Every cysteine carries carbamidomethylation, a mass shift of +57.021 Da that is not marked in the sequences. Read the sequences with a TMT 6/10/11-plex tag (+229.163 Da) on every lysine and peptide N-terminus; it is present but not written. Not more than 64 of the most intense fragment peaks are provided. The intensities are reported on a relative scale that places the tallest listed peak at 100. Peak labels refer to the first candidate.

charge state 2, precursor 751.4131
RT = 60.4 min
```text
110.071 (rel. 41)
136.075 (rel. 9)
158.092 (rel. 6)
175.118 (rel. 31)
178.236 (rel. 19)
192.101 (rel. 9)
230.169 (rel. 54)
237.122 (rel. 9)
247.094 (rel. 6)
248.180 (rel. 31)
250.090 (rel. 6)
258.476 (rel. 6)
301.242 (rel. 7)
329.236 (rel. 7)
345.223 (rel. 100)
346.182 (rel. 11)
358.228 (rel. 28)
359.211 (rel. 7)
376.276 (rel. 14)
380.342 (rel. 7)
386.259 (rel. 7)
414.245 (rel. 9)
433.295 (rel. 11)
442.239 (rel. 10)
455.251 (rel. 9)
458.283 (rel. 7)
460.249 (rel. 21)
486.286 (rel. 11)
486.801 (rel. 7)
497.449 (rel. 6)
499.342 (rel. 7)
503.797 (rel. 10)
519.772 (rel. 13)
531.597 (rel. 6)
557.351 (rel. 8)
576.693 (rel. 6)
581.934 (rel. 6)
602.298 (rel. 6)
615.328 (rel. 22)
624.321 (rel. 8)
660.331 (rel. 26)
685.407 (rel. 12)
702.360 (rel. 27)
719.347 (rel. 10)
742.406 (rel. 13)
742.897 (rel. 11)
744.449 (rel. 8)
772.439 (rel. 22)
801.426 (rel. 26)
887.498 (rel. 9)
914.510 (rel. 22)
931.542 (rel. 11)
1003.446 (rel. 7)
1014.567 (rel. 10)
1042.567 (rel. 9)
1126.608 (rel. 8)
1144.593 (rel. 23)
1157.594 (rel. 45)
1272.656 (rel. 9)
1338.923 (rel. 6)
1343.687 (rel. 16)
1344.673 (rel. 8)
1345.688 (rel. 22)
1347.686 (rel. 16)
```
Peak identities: y1 +R 175.118 | y3 +GL 345.223 | y4 +N(deam) 460.249 | y8 887.498 | y11 +GAE 1144.593 | b1 +Q 358.228 | b3 +GA 486.286 | b4 +E 615.328 | b5 +S 702.360 | b6 +V 801.426 | b7 +L 914.510 | b8 +Q 1042.567 | b9 +N(deam) 1157.594 | y1-NH3 158.092 | y4-H2O 442.239 | p-H2O++ 742.406 | p-NH3++ 742.897 | cleaved tag 230.169
What it could be:
1. QGAESVLQN(deam)GLR [99%]
Elemental formula: C60[13C]4H109N18[15N]O22 | Monoisotopic mass: 1500.8099 Da | Precursor error: +1.2 ppm | Protein: Solute carrier family 5 member 12 (SLC5A12, A0ABI7XJU8) | Residues: 580-591 | Observed mass: 1500.812 Da | Order taken from the database: G2-A3, G10-L11

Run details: Source species: Felis catus. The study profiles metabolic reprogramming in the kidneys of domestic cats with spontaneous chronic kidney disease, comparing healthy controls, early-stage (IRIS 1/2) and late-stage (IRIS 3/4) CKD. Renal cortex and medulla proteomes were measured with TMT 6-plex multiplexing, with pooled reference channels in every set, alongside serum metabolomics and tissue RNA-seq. The sample: material: kidney cortex. Protease: trypsin. The measurements were made on Orbitrap Fusion Lumos.